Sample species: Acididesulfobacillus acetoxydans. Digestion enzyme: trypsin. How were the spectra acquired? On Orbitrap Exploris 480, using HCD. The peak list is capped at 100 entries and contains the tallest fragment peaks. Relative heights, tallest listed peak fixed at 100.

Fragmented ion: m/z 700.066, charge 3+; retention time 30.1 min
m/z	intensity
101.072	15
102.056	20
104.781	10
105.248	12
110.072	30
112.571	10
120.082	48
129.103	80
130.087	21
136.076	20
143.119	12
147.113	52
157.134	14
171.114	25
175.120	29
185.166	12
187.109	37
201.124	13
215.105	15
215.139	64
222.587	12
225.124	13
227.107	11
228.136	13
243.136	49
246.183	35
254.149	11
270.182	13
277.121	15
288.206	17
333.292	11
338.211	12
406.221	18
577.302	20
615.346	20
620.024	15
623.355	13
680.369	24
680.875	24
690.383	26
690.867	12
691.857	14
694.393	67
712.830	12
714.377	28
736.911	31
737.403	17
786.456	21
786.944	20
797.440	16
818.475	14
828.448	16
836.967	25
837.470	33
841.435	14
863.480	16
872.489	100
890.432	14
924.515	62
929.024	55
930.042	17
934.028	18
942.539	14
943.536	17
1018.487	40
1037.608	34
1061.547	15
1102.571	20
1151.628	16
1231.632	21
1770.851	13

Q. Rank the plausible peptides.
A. DVTERLPLINEKLAMEVK (99%)

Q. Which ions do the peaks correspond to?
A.
imm. E 102.056
y1-H2O 129.103
y1-NH3 130.087
y1 147.113
a2 187.109
b2 215.105
y2 246.183
b7++ 406.221
y5 577.302
y6 690.383
parent-NH3+++ 694.393
b6 714.377
y7 818.475
b8 924.515
y16-NH3++ 934.028
y16++ 942.539
b9 1037.608
y9 1061.547
b10 1151.628

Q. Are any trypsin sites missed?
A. Missed after R5 and K12; count 2.

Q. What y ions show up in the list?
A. y1, y2, y5, y6, y7, y9 and y16.

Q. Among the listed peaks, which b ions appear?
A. b2, b6, b7, b8, b9 and b10.

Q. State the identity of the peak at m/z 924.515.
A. m/z 924.515, ion b8, the first 8 residues (DVTERLPL), charge 1+.